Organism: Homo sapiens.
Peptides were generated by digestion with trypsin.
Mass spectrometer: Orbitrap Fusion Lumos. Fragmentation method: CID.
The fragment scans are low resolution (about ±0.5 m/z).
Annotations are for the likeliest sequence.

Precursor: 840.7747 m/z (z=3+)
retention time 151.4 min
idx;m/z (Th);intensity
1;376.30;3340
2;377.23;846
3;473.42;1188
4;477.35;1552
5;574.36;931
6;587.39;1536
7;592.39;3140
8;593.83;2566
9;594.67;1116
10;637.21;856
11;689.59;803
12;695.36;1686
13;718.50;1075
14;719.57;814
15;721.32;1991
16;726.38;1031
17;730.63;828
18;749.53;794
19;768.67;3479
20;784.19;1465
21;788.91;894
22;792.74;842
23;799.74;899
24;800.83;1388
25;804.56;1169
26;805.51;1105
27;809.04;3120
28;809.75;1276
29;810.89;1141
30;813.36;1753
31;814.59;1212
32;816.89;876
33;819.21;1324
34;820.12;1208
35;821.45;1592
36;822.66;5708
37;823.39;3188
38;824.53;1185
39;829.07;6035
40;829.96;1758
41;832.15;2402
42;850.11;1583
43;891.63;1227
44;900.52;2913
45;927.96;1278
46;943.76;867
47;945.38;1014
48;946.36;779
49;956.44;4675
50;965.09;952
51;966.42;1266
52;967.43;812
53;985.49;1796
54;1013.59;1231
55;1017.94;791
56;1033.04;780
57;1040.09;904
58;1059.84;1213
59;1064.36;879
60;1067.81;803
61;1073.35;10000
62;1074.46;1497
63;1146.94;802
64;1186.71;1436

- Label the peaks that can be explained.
  b16++ (1073.35), b11++ (768.67), y1+ (376.30), y3+ (592.39), b13++ (900.52), b8++ (593.83), y4+ (721.32), y6+ (985.49), b10++ (695.36), b12++ (850.11), y2+ (477.35), b3+ (587.39), b8+ (1186.71), b13-H2O++ (891.63), b4+ (718.50), b14++ (965.09), y3-H2O+ (574.36)

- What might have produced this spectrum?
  {"(tmt)-FPIMNLQLSDFYTEDTK(tmt)": "very strong"}